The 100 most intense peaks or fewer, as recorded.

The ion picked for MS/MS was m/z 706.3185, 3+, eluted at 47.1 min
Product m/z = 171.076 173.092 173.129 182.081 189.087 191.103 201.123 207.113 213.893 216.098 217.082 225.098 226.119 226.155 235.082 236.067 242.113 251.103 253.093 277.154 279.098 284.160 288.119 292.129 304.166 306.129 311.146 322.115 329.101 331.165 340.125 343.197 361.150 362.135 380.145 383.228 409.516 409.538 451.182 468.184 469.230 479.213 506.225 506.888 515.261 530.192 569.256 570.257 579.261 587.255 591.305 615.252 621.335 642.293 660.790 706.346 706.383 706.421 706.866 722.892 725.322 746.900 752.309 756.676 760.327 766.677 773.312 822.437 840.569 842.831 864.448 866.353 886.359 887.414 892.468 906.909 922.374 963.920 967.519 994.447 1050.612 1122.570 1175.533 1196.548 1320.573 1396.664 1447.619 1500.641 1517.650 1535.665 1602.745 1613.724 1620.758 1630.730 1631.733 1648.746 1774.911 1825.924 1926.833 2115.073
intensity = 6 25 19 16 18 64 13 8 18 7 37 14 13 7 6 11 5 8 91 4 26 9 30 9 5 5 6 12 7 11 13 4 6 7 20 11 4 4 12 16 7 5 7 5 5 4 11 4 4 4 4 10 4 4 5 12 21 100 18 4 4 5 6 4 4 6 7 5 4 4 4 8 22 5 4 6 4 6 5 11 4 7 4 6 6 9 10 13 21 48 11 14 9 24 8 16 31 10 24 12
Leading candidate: DHSGAFHNKYYQSIYDTA (0.99)
Precursor mass error: +2.4 ppm
Backbone bonds with an ion: 13 of 17
Organism: Homo sapiens
Residues the ladder does not order: D1-H2, G4-A5, Q12-S13, T17-A18
Peak annotations:
ion	m/z
y2	191.103
y3	306.129
b2	253.093
b3	340.125
b5	468.184
b6	615.252
b7	752.309
b8	866.353
b9	994.447
b10++	579.261
b11	1320.573
b11++	660.790
b13	1535.665
b14	1648.746
b16	1926.833
b16++	963.920
y2-H2O	173.092
y3-H2O	288.119
y4-H2O	451.182
b2-H2O	235.082
b3-H2O	322.115
b13-H2O	1517.650
b14-H2O	1630.730
a2	225.098
a6	587.255
a14	1620.758
int. SI-CO	173.129
int. DT-CO	189.087
int. SI	201.123
int. QS	216.098
int. DT	217.082
int. YD-CO	251.103
int. IY	277.154
int. YD	279.098
int. YQ	292.129
int. YDT-H2O	362.135
int. YDT	380.145
int. SIYD	479.213
b14-H2O 13C	1631.733

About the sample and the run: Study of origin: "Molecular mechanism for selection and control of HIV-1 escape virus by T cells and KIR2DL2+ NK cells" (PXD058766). The study covers Homo sapiens and Human immunodeficiency virus 1. Experimental condition: strain: CD4.221-C*12:02; material: B lymphoblastoid cells; treatment: HIV-1 NL4-3 PolV472A infection; genotype: virus Pol V472A mutant; time: 3 days post infection; extract: HLA class I peptides (W6/32 immunoprecipitation); fraction: odd fraction pool. No digest: the peptides were measured without adding a protease. The spectra were recorded on Q Exactive HF.